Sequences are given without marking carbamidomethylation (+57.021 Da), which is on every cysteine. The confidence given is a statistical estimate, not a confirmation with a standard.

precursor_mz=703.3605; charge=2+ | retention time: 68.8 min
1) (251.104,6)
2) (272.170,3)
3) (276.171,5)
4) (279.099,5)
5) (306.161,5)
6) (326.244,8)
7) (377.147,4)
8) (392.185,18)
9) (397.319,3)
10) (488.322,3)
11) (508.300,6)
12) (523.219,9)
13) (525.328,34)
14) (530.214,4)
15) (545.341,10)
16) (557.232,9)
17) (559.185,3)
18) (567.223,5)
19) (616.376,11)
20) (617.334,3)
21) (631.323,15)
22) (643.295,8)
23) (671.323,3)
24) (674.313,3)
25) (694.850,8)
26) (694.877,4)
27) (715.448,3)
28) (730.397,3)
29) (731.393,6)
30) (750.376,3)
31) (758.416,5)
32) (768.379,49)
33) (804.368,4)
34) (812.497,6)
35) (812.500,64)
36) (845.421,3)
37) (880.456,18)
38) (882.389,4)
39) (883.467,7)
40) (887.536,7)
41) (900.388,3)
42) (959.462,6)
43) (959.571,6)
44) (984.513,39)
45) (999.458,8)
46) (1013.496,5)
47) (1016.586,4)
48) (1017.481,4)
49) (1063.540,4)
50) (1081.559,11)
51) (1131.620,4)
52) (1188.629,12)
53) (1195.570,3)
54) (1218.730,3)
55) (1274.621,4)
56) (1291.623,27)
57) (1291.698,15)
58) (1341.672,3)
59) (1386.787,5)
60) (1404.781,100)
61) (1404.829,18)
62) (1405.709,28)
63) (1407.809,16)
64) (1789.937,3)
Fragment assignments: {"812.500": "y8", "616.376": "y6", "545.341": "y5", "694.850": "precursor-NH3²⁺", "959.571": "y9", "1013.496": "b11-H2O", "276.171": "y2", "1016.586": "y10", "488.322": "y4", "715.448": "y7", "900.388": "b10-H2O"}
Plausible peptides:
  SMGNGFPVAGLVTR - 90%
Modifications: none
Elemental formula: C61H100N18O18S
Calculated mass: 1404.7184 Da
Precursor error: -8.5 ppm
Intensity explained: 17%
Bond coverage: 8 of 13
Precursor neutral mass: 1404.706 Da
Order not fixed by the main ion series: S1-N4, L11-V12, T13-R14

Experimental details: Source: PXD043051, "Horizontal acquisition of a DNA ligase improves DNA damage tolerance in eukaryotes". The sample was sourced from Adineta vaga. Sample conditions: material: whole animal soluble protein extract. Proteolytic enzyme: trypsin. The peptides were measured on timsTOF Pro.